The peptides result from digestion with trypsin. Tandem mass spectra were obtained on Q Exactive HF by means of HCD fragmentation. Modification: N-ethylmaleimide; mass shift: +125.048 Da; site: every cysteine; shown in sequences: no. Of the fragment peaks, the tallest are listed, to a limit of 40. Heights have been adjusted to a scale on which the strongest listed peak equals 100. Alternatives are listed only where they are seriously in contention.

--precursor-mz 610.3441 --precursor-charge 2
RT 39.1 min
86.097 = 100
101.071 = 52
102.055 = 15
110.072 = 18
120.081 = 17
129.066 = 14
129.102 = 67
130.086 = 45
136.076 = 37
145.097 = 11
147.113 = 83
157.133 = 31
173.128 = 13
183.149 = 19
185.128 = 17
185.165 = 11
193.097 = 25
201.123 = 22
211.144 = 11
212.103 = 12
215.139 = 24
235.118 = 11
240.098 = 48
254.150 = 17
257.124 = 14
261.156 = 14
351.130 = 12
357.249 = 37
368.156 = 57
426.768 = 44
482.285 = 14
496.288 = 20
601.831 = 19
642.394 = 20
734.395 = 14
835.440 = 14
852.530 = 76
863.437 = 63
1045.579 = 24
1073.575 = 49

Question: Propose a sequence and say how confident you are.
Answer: (pyro)-QQQPIREPLK (confidence 99%)

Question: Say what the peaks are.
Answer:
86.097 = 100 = L/I immonium
101.071 = 52 = Q immonium
102.055 = 15 = E immonium
110.072 = 18 = ?
120.081 = 17 = ?
129.066 = 14 = ?
129.102 = 67 = y1-H2O+
130.086 = 45 = y1-NH3+
136.076 = 37 = ?
145.097 = 11 = ?
147.113 = 83 = y1+
157.133 = 31 = ?
173.128 = 13 = ?
183.149 = 19 = int. PI-CO
185.128 = 17 = ?
185.165 = 11 = ?
193.097 = 25 = ?
201.123 = 22 = ?
211.144 = 11 = int. PI
212.103 = 12 = a2+
215.139 = 24 = ?
235.118 = 11 = ?
240.098 = 48 = b2+
254.150 = 17 = ?
257.124 = 14 = int. QQ
261.156 = 14 = ?
351.130 = 12 = b3-NH3+
357.249 = 37 = y3+
368.156 = 57 = b3+
426.768 = 44 = y7++
482.285 = 14 = y8-NH3++
496.288 = 20 = int. PIRE
601.831 = 19 = precursor-NH3++
642.394 = 20 = y5+
734.395 = 14 = b6+
835.440 = 14 = a7+
852.530 = 76 = y7+
863.437 = 63 = b7+
1045.579 = 24 = a9+
1073.575 = 49 = b9+

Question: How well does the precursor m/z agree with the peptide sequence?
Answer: Calc. m/z 610.3433, error +1.3 ppm.

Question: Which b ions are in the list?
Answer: b2, b3, b6, b7 and b9.

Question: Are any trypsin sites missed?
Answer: Yes: after R6 (1 in all).